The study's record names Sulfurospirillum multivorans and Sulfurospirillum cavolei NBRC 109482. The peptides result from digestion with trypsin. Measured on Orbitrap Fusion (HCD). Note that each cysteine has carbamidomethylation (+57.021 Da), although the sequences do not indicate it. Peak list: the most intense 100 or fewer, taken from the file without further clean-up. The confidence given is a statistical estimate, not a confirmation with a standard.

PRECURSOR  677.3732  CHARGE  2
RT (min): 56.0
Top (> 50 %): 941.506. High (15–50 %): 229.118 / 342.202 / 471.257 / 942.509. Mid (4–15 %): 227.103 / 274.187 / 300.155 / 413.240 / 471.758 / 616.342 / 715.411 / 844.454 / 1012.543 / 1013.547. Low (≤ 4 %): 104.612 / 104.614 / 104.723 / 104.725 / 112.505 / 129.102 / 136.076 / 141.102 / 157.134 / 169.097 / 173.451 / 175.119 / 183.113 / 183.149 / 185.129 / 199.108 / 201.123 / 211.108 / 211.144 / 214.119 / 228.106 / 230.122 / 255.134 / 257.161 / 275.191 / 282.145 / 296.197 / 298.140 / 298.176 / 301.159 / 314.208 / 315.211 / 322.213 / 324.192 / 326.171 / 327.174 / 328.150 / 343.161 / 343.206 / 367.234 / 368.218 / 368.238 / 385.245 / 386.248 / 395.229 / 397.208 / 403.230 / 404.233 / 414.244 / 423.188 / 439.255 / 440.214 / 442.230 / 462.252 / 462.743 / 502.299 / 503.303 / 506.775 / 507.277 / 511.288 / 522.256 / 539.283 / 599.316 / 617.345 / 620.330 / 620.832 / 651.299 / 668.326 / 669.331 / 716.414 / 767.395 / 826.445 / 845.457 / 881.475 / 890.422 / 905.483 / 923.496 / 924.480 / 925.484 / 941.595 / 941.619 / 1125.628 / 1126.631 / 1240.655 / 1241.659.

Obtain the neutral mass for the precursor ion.
It is 1352.732 Da, since (m/z − 1.00728) × 2 gives that value.

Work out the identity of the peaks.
{"175.119": "y1 +R", "274.187": "y2 +V", "403.230": "y3 +E", "502.299": "y4 +V", "616.342": "y5 +N", "715.411": "y6 +V", "844.454": "y7 +E", "941.506": "y8 +P", "471.257": "y8^2", "1012.543": "y9 +A", "506.775": "y9^2", "1125.628": "y10 +L", "1240.655": "y11 +D", "229.118": "b2 +LD", "342.202": "b3 +L", "413.240": "b4 +A", "257.161": "y2-NH3", "599.316": "y5-NH3", "826.445": "y7-H2O", "923.496": "y8-H2O", "924.480": "y8-NH3", "462.252": "y8-H2O^2", "462.743": "y8-NH3^2", "211.108": "b2-H2O", "324.192": "b3-H2O", "395.229": "b4-H2O", "201.123": "a2", "314.208": "a3", "385.245": "a4", "141.102": "int AP-CO", "157.134": "int LA-CO", "169.097": "int AP", "185.129": "int LA", "199.108": "int PE-CO", "214.119": "int VN", "227.103": "int PE", "298.140": "int APE", "300.155": "int DLA", "326.171": "int PEV", "343.161": "int EVN", "397.208": "int DLAP", "440.214": "int PEVN", "442.230": "int EVNV", "539.283": "int PEVNV", "668.326": "int PEVNVE", "228.106": "int PE+i", "230.122": "b2+i", "275.191": "y2+i", "301.159": "int DLA+i", "315.211": "a3+i", "327.174": "int PEV+i", "343.206": "b3+i", "386.248": "a4+i", "404.233": "y3+i", "414.244": "b4+i", "471.758": "y8^2+i", "503.303": "y4+i", "507.277": "y9^2+i", "617.345": "y5+i", "669.331": "int PEVNVE+i", "716.414": "y6+i", "845.457": "y7+i", "925.484": "y8-NH3+i", "942.509": "y8+i", "1013.547": "y9+i", "1126.631": "y10+i", "1241.659": "y11+i"}

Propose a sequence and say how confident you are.
LDLAPEVNVEVR, 99%

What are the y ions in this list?
y1, y2, y3, y4, y5, y6, y7, y8, y9, y10 and y11.

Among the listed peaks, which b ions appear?
b2, b3 and b4.